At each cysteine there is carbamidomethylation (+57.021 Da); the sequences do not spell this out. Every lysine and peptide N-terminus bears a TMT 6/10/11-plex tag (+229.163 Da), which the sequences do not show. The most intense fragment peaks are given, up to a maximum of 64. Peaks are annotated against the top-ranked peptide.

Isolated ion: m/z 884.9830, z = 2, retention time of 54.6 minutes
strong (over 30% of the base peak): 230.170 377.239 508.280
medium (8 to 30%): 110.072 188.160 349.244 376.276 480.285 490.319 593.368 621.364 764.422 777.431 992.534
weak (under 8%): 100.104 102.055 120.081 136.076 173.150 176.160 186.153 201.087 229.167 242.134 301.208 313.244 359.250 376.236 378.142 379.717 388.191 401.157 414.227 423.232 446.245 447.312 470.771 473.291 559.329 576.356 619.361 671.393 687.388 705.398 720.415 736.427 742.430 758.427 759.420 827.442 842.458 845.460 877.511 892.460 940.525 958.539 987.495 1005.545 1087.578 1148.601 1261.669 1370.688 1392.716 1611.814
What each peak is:
mz,ion
376.276,y(1) +K
490.319,y(2) +N
619.361,y(3) +E
720.415,y(4) +T
777.431,y(5) +G
892.460,y(6) +D
1005.545,y(7) +L
1148.601,y(8) +E[+14.0157]
1392.716,y(10) +MI
377.239,b(1) +F
508.280,b(2) +M
621.364,b(3) +I
764.422,b(4) +E[+14.0157]
877.511,b(5) +L
992.534,b(6) +D
359.250,y(1)-NH3
473.291,y(2)-NH3
759.420,y(5)-H2O
349.244,a(1)
480.285,a(2)
593.368,a(3)
736.427,a(4)
388.191,int MIE[+14.0157]
102.055,imm E
120.081,imm F
230.170,whole tag
Leading candidate: FMIE[+14.0157]LDGTENK (90%)
Modifications: methylation on E4; Calculated mass: 1767.9483 Da; Precursor mass error: +1.8 ppm; Matched intensity: 75%; Cleavages seen: 10 of 10; Source protein: Beta-enolase (Eno3, P21550); Taxon: Mus musculus

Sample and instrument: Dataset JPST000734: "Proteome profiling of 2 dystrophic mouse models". The sample is from Mus musculus. Sample details: strain: C57BL/6 background; material: tibialis anterior muscle; health: mixed: healthy and Duchenne muscular dystrophy models; multiplexed genotypes: wild type, mdx, mdx52 (3 mice each); fraction: IEF fraction 39. Peptides were generated by digestion with trypsin. MS instrument: Q Exactive | fragmentation: HCD.